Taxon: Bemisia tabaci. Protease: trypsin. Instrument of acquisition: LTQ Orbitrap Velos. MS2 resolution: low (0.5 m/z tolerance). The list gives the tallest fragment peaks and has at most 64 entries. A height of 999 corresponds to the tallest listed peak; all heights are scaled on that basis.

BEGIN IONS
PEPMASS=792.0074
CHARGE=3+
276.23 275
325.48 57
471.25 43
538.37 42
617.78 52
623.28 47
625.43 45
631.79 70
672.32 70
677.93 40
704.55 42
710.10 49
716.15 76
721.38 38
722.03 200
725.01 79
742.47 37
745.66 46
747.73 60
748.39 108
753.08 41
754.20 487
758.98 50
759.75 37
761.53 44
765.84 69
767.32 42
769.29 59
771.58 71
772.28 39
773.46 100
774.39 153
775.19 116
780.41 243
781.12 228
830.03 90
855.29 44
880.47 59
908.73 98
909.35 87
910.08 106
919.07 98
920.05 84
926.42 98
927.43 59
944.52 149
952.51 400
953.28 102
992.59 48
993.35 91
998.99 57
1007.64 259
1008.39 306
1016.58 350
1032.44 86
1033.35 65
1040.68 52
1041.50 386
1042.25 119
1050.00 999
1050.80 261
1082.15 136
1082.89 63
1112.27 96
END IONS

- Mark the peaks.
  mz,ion
276.23,y2 +TR
538.37,y4 +FD
926.42,y7 +QME
1112.27,y8 +W
625.43,y9^2 +H
704.55,y11^2 +TG
761.53,y12^2 +N
830.03,y13^2 +H
880.47,y14^2 +T
908.73,y15^2 +G
952.51,y16^2 +S
1016.58,y17^2 +Q
1082.15,y18^2 +M
722.03,y18^3
754.20,y19^3 +P
471.25,b4
631.79,b12^2
725.01,b13^2 +W
919.07,b16^2 +QME
992.59,b17^2 +F
1050.00,b18^2 +D
1007.64,y17-H2O^2
910.08,b16-H2O^2
927.43,y7 iso1

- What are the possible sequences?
  NPMQSGTHNTGHWQMEFDTR
How sure: confident, 99%

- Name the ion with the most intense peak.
  The signal at m/z 1050.00 corresponds to b18^2, namely the first 18 residues (NPMQSGTHNTGHWQMEFD), charge 2+.

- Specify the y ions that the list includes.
  y2, y4, y7, y8, y9, y11, y12, y13, y14, y15, y16, y17, y18 and y19.

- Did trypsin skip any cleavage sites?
  None present.